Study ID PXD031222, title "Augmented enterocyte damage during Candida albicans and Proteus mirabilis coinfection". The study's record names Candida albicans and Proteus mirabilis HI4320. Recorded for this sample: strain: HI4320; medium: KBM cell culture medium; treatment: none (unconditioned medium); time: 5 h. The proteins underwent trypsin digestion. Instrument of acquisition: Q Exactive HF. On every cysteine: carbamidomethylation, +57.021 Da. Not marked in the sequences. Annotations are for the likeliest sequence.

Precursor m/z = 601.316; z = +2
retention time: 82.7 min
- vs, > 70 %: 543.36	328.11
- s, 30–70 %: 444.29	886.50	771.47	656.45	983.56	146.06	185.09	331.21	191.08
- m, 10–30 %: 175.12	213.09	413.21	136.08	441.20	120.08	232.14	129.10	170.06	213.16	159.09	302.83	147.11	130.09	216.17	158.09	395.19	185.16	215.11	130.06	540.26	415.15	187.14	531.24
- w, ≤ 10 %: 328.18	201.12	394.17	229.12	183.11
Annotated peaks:
ion	m/z
y1-NH3	158.09
y1	175.12
internal-SP	185.09
internal-IV-CO	185.16
a2	191.08
internal-DI-CO	201.12
internal-PD	213.09
internal-IV	213.16
y2-NH3	215.11
internal-DI	229.12
y2	232.14
internal-PDD	328.11
internal-DIV	328.18
y3	331.21
internal-SPDD	415.15
internal-PDDI	441.20
y4	444.29
internal-PDDIV	540.26
y5	543.36
y6	656.45
y7	771.47
y8	886.50
y9	983.56
Rank 1: MSPDDIVIVGR (almost certain)
PTMs: none
Monoisotopic mass: 1200.6173 Da
Matched intensity: 73%
From protein: serine-type D-Ala-D-Ala carboxypeptidase (dacC, B4ET08)
Position in protein: 85-95
Species: Proteus mirabilis
Order not fixed by the main ion series: M1-S2